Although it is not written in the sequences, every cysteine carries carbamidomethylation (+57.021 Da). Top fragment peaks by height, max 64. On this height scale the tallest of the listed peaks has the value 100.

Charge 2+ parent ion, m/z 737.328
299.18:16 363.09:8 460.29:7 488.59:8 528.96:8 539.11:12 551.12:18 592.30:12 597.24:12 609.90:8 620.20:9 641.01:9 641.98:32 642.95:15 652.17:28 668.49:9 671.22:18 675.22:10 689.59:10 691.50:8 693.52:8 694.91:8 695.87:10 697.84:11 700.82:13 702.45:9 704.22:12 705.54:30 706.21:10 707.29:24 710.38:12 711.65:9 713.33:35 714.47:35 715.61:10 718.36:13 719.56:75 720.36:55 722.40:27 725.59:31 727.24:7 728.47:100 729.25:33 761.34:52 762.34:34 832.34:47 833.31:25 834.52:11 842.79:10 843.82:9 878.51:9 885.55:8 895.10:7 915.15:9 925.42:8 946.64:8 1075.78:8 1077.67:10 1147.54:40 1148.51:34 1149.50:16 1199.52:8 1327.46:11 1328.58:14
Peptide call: YYSDLAGDENAQK, 0.99
Modifications: none; Chemical formula: C63H92N16O25; Explained intensity: 32%; Bonds covered: 7 of 12; Species: Ceratopteris richardii; Precursor neutral mass: 1472.641 Da; Residues whose order the peaks leave open: S3-L5, D8-E9, N10-A11
Fragment matches: 460.29 -> y4, 704.22 -> y6, 761.34 -> y7, 832.34 -> y8, 1147.54 -> y11, 713.33 -> b6, 1199.52 -> b11, 1327.46 -> b12, 299.18 -> a2, 728.47 -> parent-H2O^2+, 833.31 -> y8 isotope, 1148.51 -> y11 isotope

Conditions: Species sampled: Ceratopteris richardii. Sample conditions: run type: fraction series; material: frond extract; extract: native extract, size exclusion chromatography. Enzymatic digestion was performed using trypsin. Instrument = Orbitrap Fusion. Expect fragment mass errors of up to 0.5 m/z.